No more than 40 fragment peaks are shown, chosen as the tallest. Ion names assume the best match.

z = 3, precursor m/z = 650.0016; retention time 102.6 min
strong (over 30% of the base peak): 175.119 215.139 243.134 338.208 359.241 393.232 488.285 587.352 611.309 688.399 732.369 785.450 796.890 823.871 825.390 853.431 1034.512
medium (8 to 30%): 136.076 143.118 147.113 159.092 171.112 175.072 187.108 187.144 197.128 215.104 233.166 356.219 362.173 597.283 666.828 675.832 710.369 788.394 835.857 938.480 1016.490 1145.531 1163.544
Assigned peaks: 143.118 = internal-GL-CO, 171.112 = internal-GL, 175.119 = y1, 215.139 = a2, 243.134 = b2, 338.208 = b3-H2O, 356.219 = b3, 359.241 = y3, 393.232 = y7++, 488.285 = y4, 587.352 = y5, 611.309 = y11++, 666.828 = y12-H2O++, 675.832 = y12++, 688.399 = y6, 732.369 = y13++, 785.450 = y7, 796.890 = y14++, 853.431 = y15++, 1016.490 = b9-H2O, 1034.512 = b9, 1145.531 = b10-H2O, 1163.544 = b10
Sequence: ELLEIEGLDEPTVEALR + a sodium ion in place of a proton (+21.982 Da) (site open), 90%
Species: Escherichia coli

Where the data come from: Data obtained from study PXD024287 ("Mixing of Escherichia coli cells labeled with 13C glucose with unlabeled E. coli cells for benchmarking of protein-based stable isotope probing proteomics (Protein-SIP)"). The sample was obtained from Escherichia coli. The sample: strain: K-12; material: cell pellet; medium: M9 minimal medium with glucose. Digestion: trypsin. Recorded with HCD fragmentation (instrument: Q Exactive Plus).